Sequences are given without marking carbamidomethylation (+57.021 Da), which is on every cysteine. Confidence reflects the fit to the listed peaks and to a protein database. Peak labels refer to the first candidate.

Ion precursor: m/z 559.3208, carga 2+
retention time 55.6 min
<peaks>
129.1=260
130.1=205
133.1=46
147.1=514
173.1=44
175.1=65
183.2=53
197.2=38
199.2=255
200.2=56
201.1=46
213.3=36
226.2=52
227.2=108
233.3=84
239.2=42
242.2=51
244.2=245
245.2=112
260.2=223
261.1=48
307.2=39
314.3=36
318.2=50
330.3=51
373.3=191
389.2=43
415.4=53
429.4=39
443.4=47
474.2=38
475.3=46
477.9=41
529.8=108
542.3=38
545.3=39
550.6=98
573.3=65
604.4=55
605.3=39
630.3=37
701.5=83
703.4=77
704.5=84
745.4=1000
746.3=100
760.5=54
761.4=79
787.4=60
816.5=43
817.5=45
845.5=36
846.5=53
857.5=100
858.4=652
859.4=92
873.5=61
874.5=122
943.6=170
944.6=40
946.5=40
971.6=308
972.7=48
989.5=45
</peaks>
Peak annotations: 147.1 (y1+), 260.2 (y2+), 373.3 (y3+), 701.5 (y7+), 183.2 (b1+), 474.2 (b4+), 573.3 (b5+), 630.3 (b6+), 745.4 (b7+), 858.4 (b8+), 971.6 (b9+), 129.1 (y1-H2O+), 242.2 (y2-H2O+), 318.2 (a2+), 389.2 (a3+), 943.6 (a9+), 550.6 (precursor-H2O++), 746.3 (b7+ iso1), 859.4 (b8+ iso1), 972.7 (b9+ iso1)
What it could be:
- (+26)-RYAGVGDIIK [0.65]

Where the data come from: For digestion, trypsin was used. The peptides were measured on Orbitrap Fusion Lumos. Fragments were measured at unit resolution, so match them within 0.5 m/z.